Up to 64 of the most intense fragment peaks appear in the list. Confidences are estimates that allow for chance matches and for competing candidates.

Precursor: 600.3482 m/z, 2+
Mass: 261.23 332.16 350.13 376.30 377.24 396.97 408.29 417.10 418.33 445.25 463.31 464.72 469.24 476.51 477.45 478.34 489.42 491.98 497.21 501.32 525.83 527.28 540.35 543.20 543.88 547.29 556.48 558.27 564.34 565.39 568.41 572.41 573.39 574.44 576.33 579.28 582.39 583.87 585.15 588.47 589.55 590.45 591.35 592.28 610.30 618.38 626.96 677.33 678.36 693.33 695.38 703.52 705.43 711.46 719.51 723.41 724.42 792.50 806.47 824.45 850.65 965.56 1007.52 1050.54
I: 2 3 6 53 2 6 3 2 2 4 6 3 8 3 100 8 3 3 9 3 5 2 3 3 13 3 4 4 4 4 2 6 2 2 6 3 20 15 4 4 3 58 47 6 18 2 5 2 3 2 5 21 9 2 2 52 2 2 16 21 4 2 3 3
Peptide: FSDFLLTK[TMT6plex], probability 99%
Elemental formula: C55[13C]4H91N10[15N]O15; Precursor error: +1.5 ppm; Bonds covered: 6 of 7; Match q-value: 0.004; From protein: 3'-5' RNA helicase YTHDC2 (YTHDC2, Q9H6S0); Position in protein: 324-331; Measured neutral mass: 1198.682 Da; Residues the ladder does not order: F1-S2
Explained peaks:
y2: 477.45
y3: 590.45
y1: 376.30
b6: 723.41
b7: 824.45
y4: 703.52
a5: 582.39
b5: 610.30
b7-H2O: 806.47
b6-H2O: 705.43
b4: 497.21
a4: 469.24
y2 isotope: 478.34
b3: 350.13
y3-H2O: 572.41
a6: 695.38
y5: 850.65
b3-H2O: 332.16
y6: 965.56
y1 isotope: 377.24
b6 isotope: 724.42

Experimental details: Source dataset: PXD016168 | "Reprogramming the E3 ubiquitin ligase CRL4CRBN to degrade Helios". The sample material stems from Homo sapiens. The study develops small-molecule molecular glues that reprogram the CRL4-CRBN E3 ligase to degrade the Treg transcription factor Helios. Global proteomics in Jurkat cells treated with DMSO (triplicate) or 1 µM of compound ALV1 or ALV2 for 4 hours assesses degradation selectivity, with all conditions multiplexed in one TMT 11-plex pool analysed as 24 fractions. Sample details: run type: fraction series; strain: Jurkat; material: cells; health: T-cell acute lymphoblastic leukemia cell line; time: 4 hours; tmt channels: vehicle (DMSO) x3, ALV1 1 µM, ALV2 1 µM; fraction: 9. Digestion protease: trypsin. Fragment spectra were generated by CID and measured on Orbitrap Fusion Lumos. MS2 resolution: low (0.5 m/z tolerance).